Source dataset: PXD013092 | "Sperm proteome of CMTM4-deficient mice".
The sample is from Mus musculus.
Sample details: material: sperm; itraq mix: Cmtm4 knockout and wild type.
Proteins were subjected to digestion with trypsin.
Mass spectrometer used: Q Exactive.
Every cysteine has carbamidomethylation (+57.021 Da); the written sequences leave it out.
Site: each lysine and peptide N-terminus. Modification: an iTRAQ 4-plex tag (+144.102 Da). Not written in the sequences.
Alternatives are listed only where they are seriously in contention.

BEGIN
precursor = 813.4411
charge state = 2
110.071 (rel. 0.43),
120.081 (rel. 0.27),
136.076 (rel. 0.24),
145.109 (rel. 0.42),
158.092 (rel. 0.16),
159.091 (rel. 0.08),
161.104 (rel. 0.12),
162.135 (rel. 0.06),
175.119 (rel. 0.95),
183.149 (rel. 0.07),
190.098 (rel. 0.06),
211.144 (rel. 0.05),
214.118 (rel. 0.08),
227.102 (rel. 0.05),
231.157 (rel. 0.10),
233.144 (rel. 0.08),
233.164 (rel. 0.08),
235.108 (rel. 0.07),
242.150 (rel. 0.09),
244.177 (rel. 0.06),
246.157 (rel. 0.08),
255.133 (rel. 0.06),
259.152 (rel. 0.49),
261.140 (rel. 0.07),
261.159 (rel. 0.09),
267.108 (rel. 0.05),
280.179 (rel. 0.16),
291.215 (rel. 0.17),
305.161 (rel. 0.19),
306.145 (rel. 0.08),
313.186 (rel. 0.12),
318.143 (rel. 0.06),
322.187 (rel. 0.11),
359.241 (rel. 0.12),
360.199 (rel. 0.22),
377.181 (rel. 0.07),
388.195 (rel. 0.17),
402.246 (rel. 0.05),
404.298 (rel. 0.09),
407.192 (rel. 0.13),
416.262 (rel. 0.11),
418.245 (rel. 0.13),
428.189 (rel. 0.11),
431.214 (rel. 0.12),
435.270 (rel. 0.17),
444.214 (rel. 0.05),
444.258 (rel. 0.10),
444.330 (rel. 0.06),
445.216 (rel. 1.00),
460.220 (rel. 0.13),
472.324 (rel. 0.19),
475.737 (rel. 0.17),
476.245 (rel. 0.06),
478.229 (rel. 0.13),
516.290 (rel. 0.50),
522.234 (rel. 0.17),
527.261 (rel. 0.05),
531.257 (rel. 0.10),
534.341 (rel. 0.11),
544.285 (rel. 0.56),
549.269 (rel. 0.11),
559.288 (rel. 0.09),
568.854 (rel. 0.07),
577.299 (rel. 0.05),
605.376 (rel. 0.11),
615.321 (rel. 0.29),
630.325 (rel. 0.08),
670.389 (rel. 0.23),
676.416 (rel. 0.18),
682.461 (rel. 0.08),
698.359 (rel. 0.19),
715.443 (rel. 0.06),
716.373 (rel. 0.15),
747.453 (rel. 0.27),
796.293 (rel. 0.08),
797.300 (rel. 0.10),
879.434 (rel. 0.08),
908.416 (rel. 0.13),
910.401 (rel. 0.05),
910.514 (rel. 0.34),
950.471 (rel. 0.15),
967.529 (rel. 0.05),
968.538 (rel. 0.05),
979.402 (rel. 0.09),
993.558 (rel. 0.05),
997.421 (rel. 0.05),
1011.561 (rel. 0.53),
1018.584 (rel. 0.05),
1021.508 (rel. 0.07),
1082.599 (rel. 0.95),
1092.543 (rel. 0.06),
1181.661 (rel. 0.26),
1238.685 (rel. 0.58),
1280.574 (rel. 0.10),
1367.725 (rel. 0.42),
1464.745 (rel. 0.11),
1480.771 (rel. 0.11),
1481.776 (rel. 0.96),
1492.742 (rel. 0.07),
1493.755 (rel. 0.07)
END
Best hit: NEGVATYAAAVLFR (0.99)
PTMs: only the fixed ones | Elemental formula: C71[13C]3H116N19[15N]O21 | Share of listed intensity explained: 65% | Protein match: Catenin beta-1 (Ctnnb1, Q02248) | Location: 648-661 | Order not fixed by the main ion series: none
Labelled peaks: 445.216: b3, 175.119: y1, 1082.599: y10, 1238.685: y12, 544.285: b4, 1011.561: y9, 516.290: a4, 259.152: b1, 145.109: intact tag, 1367.725: y13, 910.514: y8, 615.321: b5, 120.081: immonium F, 747.453: y7, 1181.661: y11, 136.076: immonium Y, 360.199: a2, 698.359: b6-H2O, 305.161: y2-NH3, 676.416: y6, 435.270: y3, 388.195: b2, 158.092: y1-NH3, 950.471: b8, 716.373: b6, 418.245: y3-NH3, 407.192: internal ATYA, 313.186: internal AAAV, 428.189: b3-NH3, 322.187: y2, 534.341: y4, 605.376: y5, 231.157: a1, 261.159: internal LF, 242.150: internal AAV, 233.164: internal LF-CO, 306.145: internal YAA, 879.434: b7, 214.118: internal AAA, 235.108: internal YA, 377.181: internal YAAA, 1021.508: b9, 1092.543: b10, 993.558: y9-H2O, 527.261: b4-NH3